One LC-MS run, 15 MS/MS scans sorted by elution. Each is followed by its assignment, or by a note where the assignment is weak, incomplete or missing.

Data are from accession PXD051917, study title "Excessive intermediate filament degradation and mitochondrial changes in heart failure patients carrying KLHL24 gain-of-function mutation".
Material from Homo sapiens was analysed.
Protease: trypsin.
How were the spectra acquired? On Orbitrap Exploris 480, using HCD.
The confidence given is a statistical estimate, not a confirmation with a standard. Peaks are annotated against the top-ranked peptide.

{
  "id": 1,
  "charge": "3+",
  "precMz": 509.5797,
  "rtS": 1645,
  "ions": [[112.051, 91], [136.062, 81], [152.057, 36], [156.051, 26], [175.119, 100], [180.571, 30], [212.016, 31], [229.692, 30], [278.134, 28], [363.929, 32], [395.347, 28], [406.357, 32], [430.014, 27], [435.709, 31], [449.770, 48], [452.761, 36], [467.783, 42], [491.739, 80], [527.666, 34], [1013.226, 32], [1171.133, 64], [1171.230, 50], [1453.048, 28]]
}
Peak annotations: -
Call: no peptide assigned

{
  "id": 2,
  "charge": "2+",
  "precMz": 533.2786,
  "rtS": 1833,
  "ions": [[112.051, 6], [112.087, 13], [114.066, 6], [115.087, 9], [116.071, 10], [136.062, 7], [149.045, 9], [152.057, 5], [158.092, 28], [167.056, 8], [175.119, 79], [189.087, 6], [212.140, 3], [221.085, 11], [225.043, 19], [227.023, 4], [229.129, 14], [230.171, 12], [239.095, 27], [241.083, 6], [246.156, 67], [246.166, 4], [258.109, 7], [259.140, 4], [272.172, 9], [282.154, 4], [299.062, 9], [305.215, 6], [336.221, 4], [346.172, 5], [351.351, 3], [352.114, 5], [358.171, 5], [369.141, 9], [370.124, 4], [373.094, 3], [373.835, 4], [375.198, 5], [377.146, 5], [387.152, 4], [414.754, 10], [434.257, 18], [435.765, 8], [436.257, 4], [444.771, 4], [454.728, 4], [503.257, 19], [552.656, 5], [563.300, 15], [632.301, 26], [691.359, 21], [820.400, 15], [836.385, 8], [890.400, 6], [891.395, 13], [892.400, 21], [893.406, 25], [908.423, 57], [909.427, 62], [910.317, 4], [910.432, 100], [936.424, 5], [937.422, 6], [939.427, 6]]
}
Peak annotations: -
Call: unidentified

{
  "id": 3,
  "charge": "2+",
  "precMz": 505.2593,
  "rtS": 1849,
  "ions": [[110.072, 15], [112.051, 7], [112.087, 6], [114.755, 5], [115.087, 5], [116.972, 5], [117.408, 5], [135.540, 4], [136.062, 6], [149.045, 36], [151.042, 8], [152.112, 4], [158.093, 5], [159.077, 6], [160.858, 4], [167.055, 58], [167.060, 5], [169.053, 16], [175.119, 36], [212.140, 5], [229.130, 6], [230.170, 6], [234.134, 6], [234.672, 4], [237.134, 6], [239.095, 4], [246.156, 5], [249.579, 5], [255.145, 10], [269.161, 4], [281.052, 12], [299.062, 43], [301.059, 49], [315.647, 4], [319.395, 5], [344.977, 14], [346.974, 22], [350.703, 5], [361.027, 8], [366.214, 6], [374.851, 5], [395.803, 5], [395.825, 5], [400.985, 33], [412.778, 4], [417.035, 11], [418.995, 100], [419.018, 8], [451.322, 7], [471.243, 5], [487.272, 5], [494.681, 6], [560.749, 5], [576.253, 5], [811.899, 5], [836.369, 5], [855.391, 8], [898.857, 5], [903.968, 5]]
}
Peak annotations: -
Call: not identified

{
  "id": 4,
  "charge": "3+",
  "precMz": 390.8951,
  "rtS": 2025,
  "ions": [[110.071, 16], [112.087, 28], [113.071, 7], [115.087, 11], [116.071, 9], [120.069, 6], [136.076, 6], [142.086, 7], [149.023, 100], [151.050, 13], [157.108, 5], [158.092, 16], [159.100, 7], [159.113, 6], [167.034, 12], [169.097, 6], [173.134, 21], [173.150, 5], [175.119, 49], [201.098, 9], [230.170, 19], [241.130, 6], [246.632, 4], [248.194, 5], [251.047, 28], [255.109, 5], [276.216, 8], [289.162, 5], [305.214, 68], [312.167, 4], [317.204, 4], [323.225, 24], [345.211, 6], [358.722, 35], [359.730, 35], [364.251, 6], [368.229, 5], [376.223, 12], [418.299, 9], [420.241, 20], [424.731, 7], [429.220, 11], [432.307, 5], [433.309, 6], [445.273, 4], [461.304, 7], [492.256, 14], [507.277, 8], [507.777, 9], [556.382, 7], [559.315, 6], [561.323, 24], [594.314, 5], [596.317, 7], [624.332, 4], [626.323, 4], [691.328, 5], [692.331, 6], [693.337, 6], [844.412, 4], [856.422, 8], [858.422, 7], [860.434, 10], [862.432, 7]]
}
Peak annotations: -
Call: none found

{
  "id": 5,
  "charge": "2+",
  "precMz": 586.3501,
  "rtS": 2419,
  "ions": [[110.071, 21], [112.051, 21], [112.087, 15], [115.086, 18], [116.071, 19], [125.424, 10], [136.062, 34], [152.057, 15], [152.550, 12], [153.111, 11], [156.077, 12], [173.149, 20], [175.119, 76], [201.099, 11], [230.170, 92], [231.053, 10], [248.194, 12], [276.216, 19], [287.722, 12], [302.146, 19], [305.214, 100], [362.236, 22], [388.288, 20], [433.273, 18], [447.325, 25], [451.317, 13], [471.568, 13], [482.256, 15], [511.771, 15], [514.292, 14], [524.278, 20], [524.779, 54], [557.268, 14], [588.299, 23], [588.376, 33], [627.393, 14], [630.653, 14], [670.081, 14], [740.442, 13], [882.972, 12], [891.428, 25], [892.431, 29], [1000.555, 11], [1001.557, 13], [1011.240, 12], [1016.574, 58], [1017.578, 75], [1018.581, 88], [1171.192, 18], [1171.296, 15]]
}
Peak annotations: -
Call: not identified

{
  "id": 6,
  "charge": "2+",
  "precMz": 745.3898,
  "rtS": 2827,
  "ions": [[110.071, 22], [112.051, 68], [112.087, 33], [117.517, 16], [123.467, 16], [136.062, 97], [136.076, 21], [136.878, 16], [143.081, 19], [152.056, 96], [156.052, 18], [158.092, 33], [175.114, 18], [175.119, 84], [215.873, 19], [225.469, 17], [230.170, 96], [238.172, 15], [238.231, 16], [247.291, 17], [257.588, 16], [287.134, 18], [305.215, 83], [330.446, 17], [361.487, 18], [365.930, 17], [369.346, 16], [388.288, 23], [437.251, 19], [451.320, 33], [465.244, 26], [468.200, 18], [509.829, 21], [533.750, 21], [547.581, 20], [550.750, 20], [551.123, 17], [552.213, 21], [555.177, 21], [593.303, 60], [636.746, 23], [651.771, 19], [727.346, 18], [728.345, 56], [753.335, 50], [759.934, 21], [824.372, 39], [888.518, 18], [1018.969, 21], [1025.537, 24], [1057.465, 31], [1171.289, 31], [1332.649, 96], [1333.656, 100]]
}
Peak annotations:
451.32	y_1
1025.54	y_6
465.24	b_1
593.30	b_2
753.34	b_3
824.37	b_4
437.25	a_1
305.22	tag ion
Call: (+304.21)-C(+57.02)QC(+57.02)ASQK(+304.21) (confidence 0.65)

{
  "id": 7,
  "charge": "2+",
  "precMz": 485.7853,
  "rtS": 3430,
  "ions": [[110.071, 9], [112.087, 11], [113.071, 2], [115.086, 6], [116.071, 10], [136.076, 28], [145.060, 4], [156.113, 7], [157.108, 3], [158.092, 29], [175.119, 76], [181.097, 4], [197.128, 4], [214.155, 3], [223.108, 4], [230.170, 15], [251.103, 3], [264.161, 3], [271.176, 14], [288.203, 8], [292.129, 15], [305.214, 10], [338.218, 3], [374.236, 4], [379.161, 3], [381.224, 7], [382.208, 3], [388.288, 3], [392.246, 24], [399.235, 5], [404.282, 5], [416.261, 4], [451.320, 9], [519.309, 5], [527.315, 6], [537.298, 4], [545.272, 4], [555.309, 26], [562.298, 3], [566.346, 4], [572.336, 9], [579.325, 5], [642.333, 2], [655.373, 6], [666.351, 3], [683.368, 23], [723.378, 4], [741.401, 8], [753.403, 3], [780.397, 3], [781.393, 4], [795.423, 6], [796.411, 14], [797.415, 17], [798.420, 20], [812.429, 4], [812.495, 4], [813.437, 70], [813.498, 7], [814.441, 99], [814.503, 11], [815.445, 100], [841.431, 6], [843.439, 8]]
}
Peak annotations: -
Call: no reliable match

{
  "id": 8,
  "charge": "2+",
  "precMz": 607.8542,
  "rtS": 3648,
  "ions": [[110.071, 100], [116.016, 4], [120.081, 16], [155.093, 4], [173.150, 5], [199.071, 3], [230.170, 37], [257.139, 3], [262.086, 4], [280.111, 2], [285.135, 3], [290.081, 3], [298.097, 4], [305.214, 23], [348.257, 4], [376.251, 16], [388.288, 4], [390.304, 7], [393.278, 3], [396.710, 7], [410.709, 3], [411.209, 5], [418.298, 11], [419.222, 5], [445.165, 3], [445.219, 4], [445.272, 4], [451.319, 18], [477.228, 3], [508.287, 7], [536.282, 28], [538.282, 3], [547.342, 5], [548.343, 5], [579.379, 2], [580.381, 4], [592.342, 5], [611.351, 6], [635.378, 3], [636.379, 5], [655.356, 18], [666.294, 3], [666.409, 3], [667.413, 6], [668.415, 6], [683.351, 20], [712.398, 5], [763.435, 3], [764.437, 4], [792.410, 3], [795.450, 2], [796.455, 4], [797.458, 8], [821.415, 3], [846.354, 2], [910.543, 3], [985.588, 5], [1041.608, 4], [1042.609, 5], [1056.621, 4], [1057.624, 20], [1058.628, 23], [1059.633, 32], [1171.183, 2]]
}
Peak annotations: -
Call: no confident match

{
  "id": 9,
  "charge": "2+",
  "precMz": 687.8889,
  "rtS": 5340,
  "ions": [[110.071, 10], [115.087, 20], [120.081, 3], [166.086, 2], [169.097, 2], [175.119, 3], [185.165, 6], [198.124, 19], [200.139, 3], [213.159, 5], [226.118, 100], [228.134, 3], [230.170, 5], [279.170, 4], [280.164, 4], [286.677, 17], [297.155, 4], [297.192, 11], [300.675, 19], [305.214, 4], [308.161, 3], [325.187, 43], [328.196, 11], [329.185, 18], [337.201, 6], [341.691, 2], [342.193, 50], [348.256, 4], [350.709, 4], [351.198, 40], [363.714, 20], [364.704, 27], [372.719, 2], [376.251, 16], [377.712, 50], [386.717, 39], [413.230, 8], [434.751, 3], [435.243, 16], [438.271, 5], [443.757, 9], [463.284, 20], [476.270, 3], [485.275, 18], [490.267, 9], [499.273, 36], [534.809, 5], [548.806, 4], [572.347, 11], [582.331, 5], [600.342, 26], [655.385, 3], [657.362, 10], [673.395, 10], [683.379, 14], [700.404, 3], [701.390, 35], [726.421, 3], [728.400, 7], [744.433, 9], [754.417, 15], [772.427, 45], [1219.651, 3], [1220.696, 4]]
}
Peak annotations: -
Call: no reliable match

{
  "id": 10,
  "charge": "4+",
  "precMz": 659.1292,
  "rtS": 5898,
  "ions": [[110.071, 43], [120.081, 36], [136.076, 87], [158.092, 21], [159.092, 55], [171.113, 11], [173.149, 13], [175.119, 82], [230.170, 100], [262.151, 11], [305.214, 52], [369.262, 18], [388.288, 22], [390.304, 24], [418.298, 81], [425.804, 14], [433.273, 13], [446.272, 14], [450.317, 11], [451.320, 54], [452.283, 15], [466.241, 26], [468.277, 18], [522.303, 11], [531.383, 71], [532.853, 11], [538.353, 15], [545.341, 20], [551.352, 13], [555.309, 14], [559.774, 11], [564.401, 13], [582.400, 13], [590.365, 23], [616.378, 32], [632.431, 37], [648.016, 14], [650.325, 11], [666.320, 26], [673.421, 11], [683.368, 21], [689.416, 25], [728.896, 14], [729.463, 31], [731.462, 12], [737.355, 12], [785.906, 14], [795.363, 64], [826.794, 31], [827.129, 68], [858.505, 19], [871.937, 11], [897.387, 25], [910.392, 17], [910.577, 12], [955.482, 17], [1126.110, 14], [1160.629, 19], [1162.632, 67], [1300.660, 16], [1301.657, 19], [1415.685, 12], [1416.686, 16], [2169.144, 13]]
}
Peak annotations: -
Call: none found

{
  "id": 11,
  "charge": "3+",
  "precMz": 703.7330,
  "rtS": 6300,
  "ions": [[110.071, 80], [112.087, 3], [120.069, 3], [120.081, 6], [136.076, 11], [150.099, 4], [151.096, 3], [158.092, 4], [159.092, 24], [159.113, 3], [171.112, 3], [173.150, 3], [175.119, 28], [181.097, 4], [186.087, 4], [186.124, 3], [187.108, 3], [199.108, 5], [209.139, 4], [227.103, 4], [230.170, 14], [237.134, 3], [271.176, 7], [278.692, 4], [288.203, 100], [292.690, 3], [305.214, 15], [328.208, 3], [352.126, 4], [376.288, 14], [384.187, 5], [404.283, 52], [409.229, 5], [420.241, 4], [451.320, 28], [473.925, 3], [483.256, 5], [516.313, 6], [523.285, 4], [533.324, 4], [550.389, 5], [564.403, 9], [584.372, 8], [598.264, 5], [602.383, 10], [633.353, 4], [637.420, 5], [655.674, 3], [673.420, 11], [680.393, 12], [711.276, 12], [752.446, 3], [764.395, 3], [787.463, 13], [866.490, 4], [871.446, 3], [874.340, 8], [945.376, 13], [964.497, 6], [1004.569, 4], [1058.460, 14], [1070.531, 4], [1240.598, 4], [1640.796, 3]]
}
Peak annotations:
451.32	y_1
564.40	y_2
420.24	b_1
533.32	b_2
680.39	b_3
409.23	b_4 2+
523.29	b_6 2+
764.40	b_11-H2O 2+
110.07	imm H
120.08	imm F
305.21	tag ion
Call: (+304.21)-DLFHLDENTGVIK(+304.21) (confidence 0.80)

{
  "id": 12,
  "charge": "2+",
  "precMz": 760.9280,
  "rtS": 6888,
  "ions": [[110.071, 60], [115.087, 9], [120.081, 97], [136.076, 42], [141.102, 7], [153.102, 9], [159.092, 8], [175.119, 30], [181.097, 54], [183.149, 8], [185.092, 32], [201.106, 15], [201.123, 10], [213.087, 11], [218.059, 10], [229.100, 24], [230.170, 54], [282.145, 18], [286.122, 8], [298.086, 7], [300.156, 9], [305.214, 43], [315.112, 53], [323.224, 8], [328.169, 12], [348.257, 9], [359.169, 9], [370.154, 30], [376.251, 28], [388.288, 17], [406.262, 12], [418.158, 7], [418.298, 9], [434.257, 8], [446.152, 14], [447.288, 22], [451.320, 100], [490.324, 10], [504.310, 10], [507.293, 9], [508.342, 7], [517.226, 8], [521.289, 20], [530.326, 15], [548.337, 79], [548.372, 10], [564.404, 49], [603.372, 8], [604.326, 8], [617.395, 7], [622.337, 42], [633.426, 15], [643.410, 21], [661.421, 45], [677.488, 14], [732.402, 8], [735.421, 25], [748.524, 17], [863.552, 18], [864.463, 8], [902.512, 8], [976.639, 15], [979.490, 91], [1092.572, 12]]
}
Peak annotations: -
Call: unassigned

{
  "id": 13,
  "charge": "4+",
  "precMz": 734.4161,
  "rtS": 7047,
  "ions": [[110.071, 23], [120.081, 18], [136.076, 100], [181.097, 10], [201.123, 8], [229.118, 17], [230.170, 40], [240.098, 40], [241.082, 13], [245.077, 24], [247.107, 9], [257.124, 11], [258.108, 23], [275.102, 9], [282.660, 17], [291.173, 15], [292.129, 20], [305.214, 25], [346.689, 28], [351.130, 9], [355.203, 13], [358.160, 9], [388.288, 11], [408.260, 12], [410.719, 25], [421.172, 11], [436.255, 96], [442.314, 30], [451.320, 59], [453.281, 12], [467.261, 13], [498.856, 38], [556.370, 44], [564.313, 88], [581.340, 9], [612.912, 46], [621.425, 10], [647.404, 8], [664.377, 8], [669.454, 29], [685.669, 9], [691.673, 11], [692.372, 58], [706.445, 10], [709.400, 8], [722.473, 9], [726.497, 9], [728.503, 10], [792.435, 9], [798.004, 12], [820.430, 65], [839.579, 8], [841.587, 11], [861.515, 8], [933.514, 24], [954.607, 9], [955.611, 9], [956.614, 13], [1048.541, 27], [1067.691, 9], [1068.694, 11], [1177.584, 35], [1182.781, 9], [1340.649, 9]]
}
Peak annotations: -
Call: no peptide assigned

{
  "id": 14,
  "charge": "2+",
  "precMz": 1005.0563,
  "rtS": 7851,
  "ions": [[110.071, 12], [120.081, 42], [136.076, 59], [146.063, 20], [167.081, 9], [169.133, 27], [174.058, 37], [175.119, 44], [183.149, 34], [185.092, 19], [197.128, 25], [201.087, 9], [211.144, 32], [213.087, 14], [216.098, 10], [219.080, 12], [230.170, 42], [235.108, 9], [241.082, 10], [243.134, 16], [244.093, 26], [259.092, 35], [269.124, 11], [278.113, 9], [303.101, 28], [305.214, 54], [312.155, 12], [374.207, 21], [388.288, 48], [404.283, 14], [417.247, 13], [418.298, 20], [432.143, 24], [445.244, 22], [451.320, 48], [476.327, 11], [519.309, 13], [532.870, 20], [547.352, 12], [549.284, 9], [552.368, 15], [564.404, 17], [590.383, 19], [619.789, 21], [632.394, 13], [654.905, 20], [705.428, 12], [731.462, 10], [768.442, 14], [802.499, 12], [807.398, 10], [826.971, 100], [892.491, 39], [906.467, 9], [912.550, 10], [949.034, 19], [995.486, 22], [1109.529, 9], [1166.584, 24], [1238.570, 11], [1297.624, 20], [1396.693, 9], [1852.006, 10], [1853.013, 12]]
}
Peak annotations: -
Call: not identified

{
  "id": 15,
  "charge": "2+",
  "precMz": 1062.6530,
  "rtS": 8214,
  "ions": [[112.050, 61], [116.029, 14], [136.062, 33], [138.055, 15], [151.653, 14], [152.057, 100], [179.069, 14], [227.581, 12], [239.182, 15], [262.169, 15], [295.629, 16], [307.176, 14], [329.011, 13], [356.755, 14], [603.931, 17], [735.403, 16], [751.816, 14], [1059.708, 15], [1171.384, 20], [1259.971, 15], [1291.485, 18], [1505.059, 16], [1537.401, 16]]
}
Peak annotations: -
Call: not identified